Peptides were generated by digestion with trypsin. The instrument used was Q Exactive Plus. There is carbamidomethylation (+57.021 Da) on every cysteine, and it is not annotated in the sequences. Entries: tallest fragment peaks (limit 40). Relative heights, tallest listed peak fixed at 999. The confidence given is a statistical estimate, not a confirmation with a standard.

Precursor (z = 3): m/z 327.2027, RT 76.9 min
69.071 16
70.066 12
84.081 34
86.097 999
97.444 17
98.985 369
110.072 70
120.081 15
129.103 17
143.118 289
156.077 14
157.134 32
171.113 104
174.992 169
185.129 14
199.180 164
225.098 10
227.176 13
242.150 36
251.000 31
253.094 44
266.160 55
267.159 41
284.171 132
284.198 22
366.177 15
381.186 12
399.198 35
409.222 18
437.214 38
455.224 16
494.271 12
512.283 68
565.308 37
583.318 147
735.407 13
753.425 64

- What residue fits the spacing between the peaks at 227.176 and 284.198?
  A residue mass of 57.021, that of glycine (G), matches the observed gap of 57.022.

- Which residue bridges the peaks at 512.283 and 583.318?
  The difference is 71.035, which corresponds to alanine (A), residue mass 71.037.

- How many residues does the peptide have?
  Its length is 9 residues.

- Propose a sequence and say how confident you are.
  LIGLALDHK, probability 0.99

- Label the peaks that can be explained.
    284.171 y2
  399.198 y3
  512.283 y4
  583.318 y5
  753.425 y7
  227.176 b2
  284.198 b3
  129.103 y1-18
  266.160 y2-18
  381.186 y3-18
  494.271 y4-18
  565.308 y5-18
  735.407 y7-18
  199.180 a2
  143.118 int IG-28
  157.134 int LA-28
  171.113 int IG
  185.129 int LA
  225.098 int DH-28
  242.150 int GLA
  253.094 int DH
  366.177 int LDH
  437.214 int ALDH
  84.081 imm K-17
  86.097 imm L/I
  110.072 imm H

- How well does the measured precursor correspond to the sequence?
  Error +0.1 ppm vs. calculated m/z 327.2027.

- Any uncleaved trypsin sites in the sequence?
  Missed sites: 0.